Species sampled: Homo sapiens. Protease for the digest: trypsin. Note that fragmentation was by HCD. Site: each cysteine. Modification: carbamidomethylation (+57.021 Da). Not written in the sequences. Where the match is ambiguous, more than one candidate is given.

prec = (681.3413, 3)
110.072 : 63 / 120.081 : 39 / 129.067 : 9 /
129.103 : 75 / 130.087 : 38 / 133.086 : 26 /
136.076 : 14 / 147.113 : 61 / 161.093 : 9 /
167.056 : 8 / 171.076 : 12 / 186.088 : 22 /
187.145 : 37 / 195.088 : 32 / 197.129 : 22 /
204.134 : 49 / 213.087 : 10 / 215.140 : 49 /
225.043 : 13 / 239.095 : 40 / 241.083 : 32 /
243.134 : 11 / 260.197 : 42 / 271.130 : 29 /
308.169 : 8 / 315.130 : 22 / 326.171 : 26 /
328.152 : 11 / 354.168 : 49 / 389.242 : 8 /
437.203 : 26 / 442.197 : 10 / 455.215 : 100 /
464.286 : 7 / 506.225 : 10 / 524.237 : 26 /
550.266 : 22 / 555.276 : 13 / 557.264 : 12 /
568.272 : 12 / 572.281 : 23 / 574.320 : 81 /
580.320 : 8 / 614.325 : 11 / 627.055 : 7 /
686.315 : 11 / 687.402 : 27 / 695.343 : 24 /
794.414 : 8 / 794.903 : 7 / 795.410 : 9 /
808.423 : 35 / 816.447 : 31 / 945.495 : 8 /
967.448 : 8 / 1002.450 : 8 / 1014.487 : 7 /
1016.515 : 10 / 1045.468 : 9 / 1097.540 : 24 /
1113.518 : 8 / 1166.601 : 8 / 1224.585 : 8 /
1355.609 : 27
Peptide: [Gln->pyro-Glu]-QELTSQAERAEELGQELK
Confidence: firm, 99%
Competing matches: none found
Elemental formula: C85H140N24O34
Error: +2.8 ppm
Bond coverage: 11 of 17
Species: Homo sapiens
Precursor neutral mass: 2041.002 Da
Order not shown by the fragments: Q1-E2, S5-R9, G14-Q15
Peak identities: y1 = 147.113 | y2 = 260.197 | y3 = 389.242 | y5 = 574.320 | y6 = 687.402 | y7 = 816.447 | y8 = 945.495 | y9 = 1016.515 | y14^2 = 794.414 | b2 = 241.083 | b3 = 354.168 | b4 = 455.215 | b10 = 1097.540 | b12 = 1355.609 | y1-18 = 129.103 | y1-17 = 130.087 | b4-18 = 437.203 | b5-18 = 524.237 | a2 = 213.087 | a3 = 326.171 | internal-GQ = 186.088 | internal-LT-28 = 187.145 | internal-LT-18 = 197.129 | internal-LT = 215.140 | internal-EL = 243.134 | internal-GQE = 315.130